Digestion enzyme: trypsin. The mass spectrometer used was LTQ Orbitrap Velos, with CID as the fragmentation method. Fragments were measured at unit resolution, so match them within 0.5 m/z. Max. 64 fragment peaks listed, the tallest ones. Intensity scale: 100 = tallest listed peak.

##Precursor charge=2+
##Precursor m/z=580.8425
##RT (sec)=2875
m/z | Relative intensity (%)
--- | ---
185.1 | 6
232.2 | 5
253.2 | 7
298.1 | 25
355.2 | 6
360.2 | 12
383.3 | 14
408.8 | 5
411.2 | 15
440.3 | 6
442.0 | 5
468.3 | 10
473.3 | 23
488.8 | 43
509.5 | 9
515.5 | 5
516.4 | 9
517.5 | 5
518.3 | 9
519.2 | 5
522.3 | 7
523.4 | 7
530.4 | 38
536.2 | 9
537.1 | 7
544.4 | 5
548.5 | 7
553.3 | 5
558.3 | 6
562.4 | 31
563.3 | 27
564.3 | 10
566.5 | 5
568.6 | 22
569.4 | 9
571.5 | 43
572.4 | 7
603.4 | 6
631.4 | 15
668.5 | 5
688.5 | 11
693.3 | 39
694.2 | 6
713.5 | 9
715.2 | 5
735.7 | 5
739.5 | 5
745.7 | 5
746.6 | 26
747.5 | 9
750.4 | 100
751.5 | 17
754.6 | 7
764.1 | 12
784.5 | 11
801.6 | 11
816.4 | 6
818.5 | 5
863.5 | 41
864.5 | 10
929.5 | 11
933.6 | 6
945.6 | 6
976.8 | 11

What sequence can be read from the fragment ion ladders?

Precursor at m/z 580.8425 and 2+, hence neutral mass 1159.670 Da.

y ladder (C-terminus first), start = water + proton (19.018):
y2 232.2: +213.2 = a gap, perhaps G + R, or N + V
y3 360.2: +128.0 = K/Q
y4 473.3: +113.1 = L/I
y5 530.4: +57.1 = G
y6 693.3: +162.9 = Y
y7 750.4: +57.1 = G
y8 863.5: +113.1 = L/I
From the final y ion to the whole peptide (MH+): 297.2 = unidentified residues

The b ladder begins at 1.007 (a proton) and is read from the N-terminus:
b2 185.1: +184.1 = a gap, perhaps A + L/I, or P + S
b3 298.1: +113.0 = L/I
b4 411.2: +113.1 = L/I
b5 468.3: +57.1 = G
b6 631.4: +163.1 = Y
b7 688.5: +57.1 = G
b8 801.6: +113.1 = L/I
b9 929.5: +127.9 = K/Q
What is left from the last b ion to MH+ less water: 213.2 = a gap, perhaps G + R, or N + V

Putting the steps together: <184.1>LLGYGL(K/Q)<213.2>. This is not a full sequence. I and L are not distinguished.

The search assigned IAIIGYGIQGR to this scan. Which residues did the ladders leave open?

- IA: calculated 184.121, observed 184.1
- GR: calculated 213.123, observed 213.2
Its calculated mass is 1159.671 Da, and the precursor gives 1159.670.

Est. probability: 99%
Matched peaks:
- 185.1: b2
- 232.2: y2
- 298.1: b3
- 360.2: y3
- 383.3: a4
- 411.2: b4
- 468.3: b5
- 473.3: y4
- 488.8: y9^2
- 530.4: y5
- 571.5: p-H2O^2
- 603.4: a6
- 631.4: b6
- 688.5: b7
- 693.3: y6
- 694.2: y6 iso1
- 750.4: y7
- 751.5: y7 iso1
- 801.6: b8
- 863.5: y8
- 864.5: y8 iso1
- 929.5: b9